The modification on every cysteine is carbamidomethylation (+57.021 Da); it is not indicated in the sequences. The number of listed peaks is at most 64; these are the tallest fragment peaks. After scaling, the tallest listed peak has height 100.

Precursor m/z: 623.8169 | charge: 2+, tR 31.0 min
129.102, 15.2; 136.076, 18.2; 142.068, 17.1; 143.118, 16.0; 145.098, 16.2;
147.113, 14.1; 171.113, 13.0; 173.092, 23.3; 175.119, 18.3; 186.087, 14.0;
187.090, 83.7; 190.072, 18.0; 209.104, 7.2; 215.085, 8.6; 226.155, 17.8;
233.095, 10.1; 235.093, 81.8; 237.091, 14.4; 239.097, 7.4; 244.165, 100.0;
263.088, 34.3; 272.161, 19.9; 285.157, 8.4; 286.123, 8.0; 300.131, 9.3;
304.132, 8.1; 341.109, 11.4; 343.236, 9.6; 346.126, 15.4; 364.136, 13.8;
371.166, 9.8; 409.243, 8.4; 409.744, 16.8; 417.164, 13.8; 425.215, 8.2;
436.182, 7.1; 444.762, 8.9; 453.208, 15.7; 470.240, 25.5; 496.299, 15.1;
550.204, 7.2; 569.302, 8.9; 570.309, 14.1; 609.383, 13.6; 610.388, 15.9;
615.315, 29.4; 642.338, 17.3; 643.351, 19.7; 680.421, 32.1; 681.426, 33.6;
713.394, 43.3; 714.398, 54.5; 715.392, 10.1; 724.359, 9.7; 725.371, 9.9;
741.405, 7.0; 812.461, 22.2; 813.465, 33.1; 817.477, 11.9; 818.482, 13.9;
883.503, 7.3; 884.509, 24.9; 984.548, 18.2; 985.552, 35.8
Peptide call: ENDAHALHLAR
How sure: fairly confident, 90%
Mods: none
Elemental formula: C52H83N19O17
Theoretical neutral mass: 1245.6214 Da
Error: -1.8 ppm
Bonds covered: 6 of 10
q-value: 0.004
Measured neutral mass: 1245.619 Da
Termini: one end was not made by the enzyme
Residues the ladder does not order: E1-D3, H8-A10
Peak identities:
129.102, 15.2 (none); 136.076, 18.2 (none); 142.068, 17.1 (none); 143.118, 16.0 (none); 145.098, 16.2 (none);
147.113, 14.1 (none); 171.113, 13.0 (none); 173.092, 23.3 (none); 175.119, 18.3 (y1); 186.087, 14.0 (none);
187.090, 83.7 (none); 190.072, 18.0 (none); 209.104, 7.2 (none); 215.085, 8.6 (none); 226.155, 17.8 (none);
233.095, 10.1 (none); 235.093, 81.8 (none); 237.091, 14.4 (none); 239.097, 7.4 (none); 244.165, 100.0 (none);
263.088, 34.3 (none); 272.161, 19.9 (none); 285.157, 8.4 (none); 286.123, 8.0 (none); 300.131, 9.3 (none);
304.132, 8.1 (none); 341.109, 11.4 (b3-H2O); 343.236, 9.6 (none); 346.126, 15.4 (none); 364.136, 13.8 (none);
371.166, 9.8 (none); 409.243, 8.4 (y7++); 409.744, 16.8 (none); 417.164, 13.8 (none); 425.215, 8.2 (none);
436.182, 7.1 (none); 444.762, 8.9 (y8++); 453.208, 15.7 (none); 470.240, 25.5 (none); 496.299, 15.1 (y4);
550.204, 7.2 (none); 569.302, 8.9 (none); 570.309, 14.1 (none); 609.383, 13.6 (y5); 610.388, 15.9 (none);
615.315, 29.4 (none); 642.338, 17.3 (none); 643.351, 19.7 (none); 680.421, 32.1 (y6); 681.426, 33.6 (none);
713.394, 43.3 (none); 714.398, 54.5 (none); 715.392, 10.1 (none); 724.359, 9.7 (none); 725.371, 9.9 (none);
741.405, 7.0 (none); 812.461, 22.2 (none); 813.465, 33.1 (none); 817.477, 11.9 (y7); 818.482, 13.9 (none);
883.503, 7.3 (none); 884.509, 24.9 (none); 984.548, 18.2 (none); 985.552, 35.8 (none)

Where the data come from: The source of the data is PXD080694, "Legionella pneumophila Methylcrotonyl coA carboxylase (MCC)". Species in the dataset: Legionella pneumophila subsp. pneumophila and Legionella pneumophila subsp. pneumophila str. Philadelphia 1. Endogenous methylcrotonyl-CoA carboxylase from Legionella pneumophila was purified by affinity chromatography and resolved by SDS-PAGE. Excised gel bands were analysed by mass spectrometry to confirm the protein components identified in the cryo-EM structure. Sample conditions: strain: Philadelphia 1 (ATCC 33152); extract: StrepXT affinity purification, SDS-PAGE gel band. The proteins were cleaved with trypsin. The mass spectrometer used for acquisition was Orbitrap Exploris 240.